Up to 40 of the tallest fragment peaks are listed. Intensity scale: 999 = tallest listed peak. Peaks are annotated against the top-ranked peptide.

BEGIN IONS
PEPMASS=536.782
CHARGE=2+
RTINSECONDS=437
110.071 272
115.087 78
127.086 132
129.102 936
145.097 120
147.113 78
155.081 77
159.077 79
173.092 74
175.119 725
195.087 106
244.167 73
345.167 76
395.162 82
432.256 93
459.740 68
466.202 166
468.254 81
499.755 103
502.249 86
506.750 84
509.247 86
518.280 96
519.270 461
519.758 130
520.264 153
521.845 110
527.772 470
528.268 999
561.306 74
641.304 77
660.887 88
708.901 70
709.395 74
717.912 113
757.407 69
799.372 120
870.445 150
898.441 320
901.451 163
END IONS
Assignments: 175.119 [y1 +R], 432.256 [y4 +SAV], 561.306 [y5 +E], 459.740 [y9²⁺], 155.081 [b2 +GP], 641.304 [b7], 799.372 [b9 +SA], 898.441 [b10 +V], 757.407 [y7-NH3], 901.451 [y9-NH3], 499.755 [y10-NH3²⁺], 127.086 [a2], 870.445 [a10], 527.772 [parent-H2O²⁺], 528.268 [parent-NH3²⁺], 159.077 [SA internal]
Rank 1: GPGSGRESAVR - 99%
Mods: none
Theoretical neutral mass: 1071.5421 Da
Explained intensity: 50%
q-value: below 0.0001
Taxon: Akkermansia muciniphila
Neutral mass: 1071.549 Da

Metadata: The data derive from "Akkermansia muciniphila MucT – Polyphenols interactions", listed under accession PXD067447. The biological material was derived from Akkermansia muciniphila ATCC BAA-835. Experimental condition: strain: MucT (ATCC BAA-835); material: cells; medium: basal medium; treatment: vehicle control; time: 21 h. Proteolytic enzyme: trypsin. Mass spectrometer Orbitrap Exploris 480, fragmentation HCD.